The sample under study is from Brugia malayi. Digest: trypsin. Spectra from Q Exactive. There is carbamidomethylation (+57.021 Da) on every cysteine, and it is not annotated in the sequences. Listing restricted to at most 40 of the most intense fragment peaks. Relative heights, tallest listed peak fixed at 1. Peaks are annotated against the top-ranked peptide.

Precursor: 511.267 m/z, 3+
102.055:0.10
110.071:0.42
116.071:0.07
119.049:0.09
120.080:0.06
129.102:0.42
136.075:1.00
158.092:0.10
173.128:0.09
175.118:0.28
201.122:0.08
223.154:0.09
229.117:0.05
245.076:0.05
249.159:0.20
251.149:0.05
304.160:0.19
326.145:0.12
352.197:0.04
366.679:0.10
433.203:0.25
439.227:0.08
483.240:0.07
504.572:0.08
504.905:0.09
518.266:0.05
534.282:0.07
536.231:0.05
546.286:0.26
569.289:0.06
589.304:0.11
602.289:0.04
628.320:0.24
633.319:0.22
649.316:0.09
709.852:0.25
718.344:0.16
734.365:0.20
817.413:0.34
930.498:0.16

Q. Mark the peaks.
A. y1 at 175.118 | y4 at 518.266 | y5 at 589.304 | y6 at 718.344 | y7 at 817.413 | y8 at 930.498 | y9^2+ at 534.282 | y11^2+ at 628.320 | y12^2+ at 709.852 | b5 at 602.289 | y1-17 at 158.092 | a2 at 249.159 | internal VE-28 at 201.122 | internal HI-28 at 223.154 | internal VE at 229.117 | internal HI at 251.149 | internal STH at 326.145 | internal THI at 352.197 | internal STHI at 439.227 | immonium E at 102.055 | immonium H at 110.071 | immonium Y at 136.075

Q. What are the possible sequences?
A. IYSTHIVEATQNR, 0.99
Another precursor seems to contribute: YKEDLM[+15.9949]TSLEER, 3+, precursor 510.58. Ions: y2 at 304.160 | y3 at 433.203 | b4 at 536.231 | y4 at 546.286 | y5 at 633.319 | b5 at 649.316 | y6 at 734.365